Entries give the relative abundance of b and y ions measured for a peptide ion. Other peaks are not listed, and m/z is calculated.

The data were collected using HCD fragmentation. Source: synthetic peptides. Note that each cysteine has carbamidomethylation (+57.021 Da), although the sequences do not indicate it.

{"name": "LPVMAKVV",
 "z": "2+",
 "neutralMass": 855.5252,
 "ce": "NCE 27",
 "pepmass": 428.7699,
 "masses": [118.086,211.144,217.155,310.213,320.696,323.701,345.250,372.228,416.287,512.290,547.327,640.385,646.396,743.448],
 "heights": [18,16,5,3,30,1,6,100,7,3,26,11,19,12],
 "ann": ["y1","b2","y2","b3","b6²⁺","y6²⁺","y3","y7²⁺","y4","b5","y5","b6","y6","y7"]}

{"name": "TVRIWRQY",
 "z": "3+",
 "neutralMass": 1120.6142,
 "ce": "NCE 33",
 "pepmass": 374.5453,
 "masses": [182.081,201.123,357.224,406.748,461.256,466.241,510.791,652.320,765.404],
 "heights": [25,4,14,15,37,15,100,19,18],
 "ann": ["y1","b2","b3","b6²⁺","y6²⁺","y3","y7²⁺","y4","y5"]}

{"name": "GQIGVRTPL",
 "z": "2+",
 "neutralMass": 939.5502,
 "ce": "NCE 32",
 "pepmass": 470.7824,
 "masses": [186.087,229.155,299.171,330.202,378.242,486.303,585.372,611.362,642.393,712.410,755.477],
 "heights": [61,12,3,2,2,9,10,2,100,2,66],
 "ann": ["b2","y2","b3","y3","y7²⁺","y4","y5","b6","y6","b7","y7"]}

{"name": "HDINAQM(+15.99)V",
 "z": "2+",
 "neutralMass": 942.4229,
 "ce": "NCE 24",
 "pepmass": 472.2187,
 "masses": [118.086,253.093,265.122,276.132,340.162,366.177,393.180,413.679,464.217,480.220,551.257,679.316,826.351],
 "heights": [8,5,60,8,37,6,4,100,4,16,26,96,20],
 "ann": ["y1","b2","y2","b5²⁺","b6²⁺","b3","y3","b7²⁺","y4","b4","b5","b6","b7"]}

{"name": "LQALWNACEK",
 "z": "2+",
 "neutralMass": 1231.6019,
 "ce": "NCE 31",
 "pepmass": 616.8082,
 "masses": [147.113,242.150,276.155,313.187,404.176,426.271,436.186,460.718,507.223,612.350,621.266,807.345,920.429,991.467,1119.525],
 "heights": [4,83,4,54,2,3,22,2,24,2,38,64,36,100,3],
 "ann": ["y1","b2","y2","b3","y6²⁺","b4","y3","y7²⁺","y4","b5","y5","y6","y7","y8","y9"]}

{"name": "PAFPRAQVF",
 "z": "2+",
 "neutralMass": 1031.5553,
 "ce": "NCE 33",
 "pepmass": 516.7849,
 "masses": [166.086,169.097,265.155,316.166,384.711,434.245,620.352,640.357,717.404,768.415,864.473,867.484,935.510],
 "heights": [36,74,4,12,24,4,3,3,100,29,81,10,69],
 "ann": ["y1","b2","y2","b3","b7²⁺","b8²⁺","y5","b6","y6","b7","y7","b8","y8"]}

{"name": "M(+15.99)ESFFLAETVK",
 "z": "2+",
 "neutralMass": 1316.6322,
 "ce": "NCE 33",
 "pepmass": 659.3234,
 "masses": [147.113,246.181,277.085,347.229,364.117,404.234,476.271,511.186,547.309,658.254,660.393,771.338,807.461,842.375,954.529,1041.562,1170.604],
 "heights": [31,18,100,40,37,1,29,5,72,4,66,2,73,1,49,71,12],
 "ann": ["y1","y2","b2","y3","b3","y7²⁺","y4","b4","y5","b5","y6","b6","y7","b7","y8","y9","y10"]}

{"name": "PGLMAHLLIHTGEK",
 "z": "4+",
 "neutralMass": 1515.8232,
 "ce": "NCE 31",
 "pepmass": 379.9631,
 "masses": [147.113,155.081,217.616,268.166,276.155,286.145,304.155,333.177,342.687,349.870,360.697,361.876,373.549,395.558,399.206,417.239,434.225,454.924,455.771,457.580,470.243,473.781,473.931,524.301,542.310,559.819,571.283,607.302,625.340,684.367,720.386,797.452,833.470,910.536,946.554],
 "heights": [51,36,4,48,12,24,66,51,10,13,66,9,5,5,21,45,100,5,8,6,38,6,6,51,9,23,57,45,25,46,19,47,19,38,5],
 "ann": ["y1","b2","y4²⁺","b3","y2","y5²⁺","b6²⁺","y3","y6²⁺","y9³⁺","b7²⁺","b10³⁺","y10³⁺","b11³⁺","b4","b8²⁺","y4","y12³⁺","y8²⁺","b13³⁺","b5","b9²⁺","y13³⁺","y9²⁺","b10²⁺","y10²⁺","y5","b6","y11²⁺","y6","b7","y7","b8","y8","b9"]}